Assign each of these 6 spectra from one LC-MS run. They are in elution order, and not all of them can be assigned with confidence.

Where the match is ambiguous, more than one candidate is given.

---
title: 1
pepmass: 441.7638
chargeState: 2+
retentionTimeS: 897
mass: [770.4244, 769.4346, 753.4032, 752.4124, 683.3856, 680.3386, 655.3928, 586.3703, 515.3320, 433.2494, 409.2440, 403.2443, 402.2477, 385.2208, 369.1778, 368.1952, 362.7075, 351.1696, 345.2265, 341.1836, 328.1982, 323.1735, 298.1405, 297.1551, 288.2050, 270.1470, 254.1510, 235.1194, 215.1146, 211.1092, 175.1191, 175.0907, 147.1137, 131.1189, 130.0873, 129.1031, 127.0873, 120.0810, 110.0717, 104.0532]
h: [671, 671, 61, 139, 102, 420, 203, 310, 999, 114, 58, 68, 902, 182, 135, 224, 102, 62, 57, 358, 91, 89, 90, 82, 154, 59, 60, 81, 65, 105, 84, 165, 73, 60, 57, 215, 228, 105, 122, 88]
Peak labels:
  345.23 y3 +LRG
  402.25 y4 +G
  515.33 y5 +L
  586.37 y6 +A
  655.39 y7 +S[-18.0106]
  328.20 y7^2
  769.43 y8 +N
  385.22 y8^2
  297.16 b3 +INS[-18.0106]
  368.20 b4 +A
  215.11 y2-NH3
  752.41 y8-NH3
  211.11 b2-NH3
  351.17 b4-NH3
  433.25 p-NH3^2
  254.15 S[-18.0106]AL internal
Ranked matches:
1. INS[-18.0106]ALGLRG | 0.90
Calculated monoisotopic mass: 881.5083 Da; Bonds covered: 6 of 8; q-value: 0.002

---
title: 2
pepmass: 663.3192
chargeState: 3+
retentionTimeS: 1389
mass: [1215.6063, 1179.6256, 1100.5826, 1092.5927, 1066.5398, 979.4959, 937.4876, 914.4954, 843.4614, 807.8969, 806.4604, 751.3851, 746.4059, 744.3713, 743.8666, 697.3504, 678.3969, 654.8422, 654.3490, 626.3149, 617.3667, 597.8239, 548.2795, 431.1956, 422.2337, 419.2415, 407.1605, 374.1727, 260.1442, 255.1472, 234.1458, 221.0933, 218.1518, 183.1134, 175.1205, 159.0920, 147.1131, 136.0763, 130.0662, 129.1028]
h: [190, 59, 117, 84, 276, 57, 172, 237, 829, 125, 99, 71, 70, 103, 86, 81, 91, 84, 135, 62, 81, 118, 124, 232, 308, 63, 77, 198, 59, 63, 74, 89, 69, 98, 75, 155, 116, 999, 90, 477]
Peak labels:
  147.11 y1 +K
  218.15 y2 +A
  617.37 y6
  746.41 y7 +E
  843.46 y8 +P
  422.23 y8^2
  914.50 y9 +A
  1100.58 y10 +W
  1215.61 y11 +D
  743.87 y14^2 +DGV
  807.90 y16^2 +GA
  626.31 y18^3 +VY
  374.17 b3 +[-18.0106]-EVY
  431.20 b4 +G
  129.10 y1-H2O
  183.11 a2
  221.09 YG internal
  407.16 YGAD internal
  136.08 imm(Y)
  159.09 imm(W)
  744.37 y14^2 M+1
Ranked matches:
1. [-18.0106]-EVYGADGVDWAPEAEAKAK | 0.75

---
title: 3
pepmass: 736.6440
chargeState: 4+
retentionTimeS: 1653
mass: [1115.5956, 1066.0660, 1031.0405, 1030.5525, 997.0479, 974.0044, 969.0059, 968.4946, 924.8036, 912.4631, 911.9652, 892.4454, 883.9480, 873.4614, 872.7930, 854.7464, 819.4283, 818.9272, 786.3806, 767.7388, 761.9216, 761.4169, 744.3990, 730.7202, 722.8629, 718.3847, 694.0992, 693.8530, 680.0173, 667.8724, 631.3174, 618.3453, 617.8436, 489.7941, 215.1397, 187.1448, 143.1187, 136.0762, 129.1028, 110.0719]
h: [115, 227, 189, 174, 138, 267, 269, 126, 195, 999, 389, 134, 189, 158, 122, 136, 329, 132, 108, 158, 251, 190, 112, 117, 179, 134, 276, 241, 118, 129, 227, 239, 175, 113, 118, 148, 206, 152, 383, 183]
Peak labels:
  617.84 y11^2
  761.42 y14^2 +STV
  818.93 y15^2 +D
  911.97 y17^2 +GE
  968.49 y18^2 +I
  143.12 a2
  110.07 imm(H)
  136.08 imm(Y)
  618.35 y11^2 M+1
  761.92 y14^2 M+1
  819.43 y15^2 M+1
  912.46 y17^2 M+1
Ranked matches:
1. VAHTVAKDALIGEDSTVGPFAYLRPGTR picked at isotope +2 | 0.60

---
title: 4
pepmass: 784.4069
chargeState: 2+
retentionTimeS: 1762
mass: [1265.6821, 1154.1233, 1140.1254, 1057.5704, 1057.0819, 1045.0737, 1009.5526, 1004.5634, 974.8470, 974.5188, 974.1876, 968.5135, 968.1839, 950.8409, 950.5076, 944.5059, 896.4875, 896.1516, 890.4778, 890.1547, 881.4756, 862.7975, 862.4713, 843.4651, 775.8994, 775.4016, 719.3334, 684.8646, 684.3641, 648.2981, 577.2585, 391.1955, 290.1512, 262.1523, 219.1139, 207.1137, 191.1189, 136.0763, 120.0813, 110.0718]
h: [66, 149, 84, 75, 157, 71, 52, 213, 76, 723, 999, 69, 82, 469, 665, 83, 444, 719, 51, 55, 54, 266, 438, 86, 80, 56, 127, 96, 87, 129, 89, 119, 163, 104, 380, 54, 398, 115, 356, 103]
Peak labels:
  1004.56 y10
  684.36 y13^2 +PEH
  890.48 y9-NH3
  775.40 p-H2O^2
  775.90 p-NH3^2
  110.07 imm(H)
  120.08 imm(F)
  684.86 y13^2 M+1
Ranked matches:
1. EAPEHPFMAIIGGAK | 0.50

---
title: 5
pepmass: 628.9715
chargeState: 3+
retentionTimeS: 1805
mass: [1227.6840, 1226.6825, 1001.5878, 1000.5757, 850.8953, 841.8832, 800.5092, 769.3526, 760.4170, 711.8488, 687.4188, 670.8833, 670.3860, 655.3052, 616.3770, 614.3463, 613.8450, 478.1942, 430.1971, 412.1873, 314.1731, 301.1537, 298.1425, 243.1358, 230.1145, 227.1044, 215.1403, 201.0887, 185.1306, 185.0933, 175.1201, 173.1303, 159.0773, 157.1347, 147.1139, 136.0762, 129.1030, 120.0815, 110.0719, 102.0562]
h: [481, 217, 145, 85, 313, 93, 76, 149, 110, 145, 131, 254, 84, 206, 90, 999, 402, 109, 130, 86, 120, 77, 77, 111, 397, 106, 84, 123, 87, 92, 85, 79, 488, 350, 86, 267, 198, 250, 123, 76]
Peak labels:
  147.11 y1 +K
  655.31 y12^2
  711.85 y13^2 +L
  850.90 y15^2 +YD
  185.13 b2 +AL
  129.10 y1-H2O
  841.88 y15-H2O^2
  157.13 a2
  102.06 imm(E)
  136.08 imm(Y)
Ranked matches:
1. ALYDLPDEAVSVQAVEK plus a calcium ion in place of two protons (+37.947 Da), site not determined | 0.40

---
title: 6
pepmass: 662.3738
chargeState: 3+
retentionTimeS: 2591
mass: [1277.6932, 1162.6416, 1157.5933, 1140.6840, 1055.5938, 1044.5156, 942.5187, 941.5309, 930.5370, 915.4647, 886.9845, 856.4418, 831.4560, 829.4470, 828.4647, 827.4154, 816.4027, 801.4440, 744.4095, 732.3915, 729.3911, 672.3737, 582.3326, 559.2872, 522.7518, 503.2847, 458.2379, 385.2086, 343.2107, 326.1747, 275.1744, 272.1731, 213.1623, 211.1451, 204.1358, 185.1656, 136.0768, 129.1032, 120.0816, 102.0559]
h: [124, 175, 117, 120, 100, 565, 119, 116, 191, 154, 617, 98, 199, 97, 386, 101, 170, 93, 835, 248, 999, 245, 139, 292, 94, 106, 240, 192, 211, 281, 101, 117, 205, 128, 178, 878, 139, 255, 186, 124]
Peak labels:
  204.14 y2 +GK
  275.17 y3 +A
  503.28 y5 +DL
  732.39 y7 +TQ
  831.46 y8 +V
  930.54 y9 +V
  1140.68 y11 +PL
  1277.69 y12 +D[+21.9819]
  744.41 y14^2 +PL
  886.98 y17^2 +GDI
  213.16 b2 +VI
  385.21 b4 +GD
  942.52 b9
  1055.59 b10 +L
  129.10 y1-H2O
  827.42 b8-H2O
  185.17 a2
  211.15 IP internal
  326.17 DIP internal
Ranked matches:
1. VIGDIPLDPLVVTQDLAGK with a sodium ion in place of a proton (+21.982 Da) (unlocalised) | 0.90

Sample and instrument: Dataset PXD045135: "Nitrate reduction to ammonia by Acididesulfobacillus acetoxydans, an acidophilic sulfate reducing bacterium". In terms of species, the sample is from Acididesulfobacillus acetoxydans. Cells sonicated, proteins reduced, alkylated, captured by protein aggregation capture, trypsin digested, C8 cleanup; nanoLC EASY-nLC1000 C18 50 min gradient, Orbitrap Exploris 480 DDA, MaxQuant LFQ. Experimental condition: strain: DSM 29876; material: cells; medium: anoxic basal medium with glycerol and yeast extract; time: mid-exponential phase; treatment: nitrate as electron acceptor (20 mM nitrate). Peptides were generated by digestion with trypsin. The instrument was Orbitrap Exploris 480, and the fragmentation method was HCD.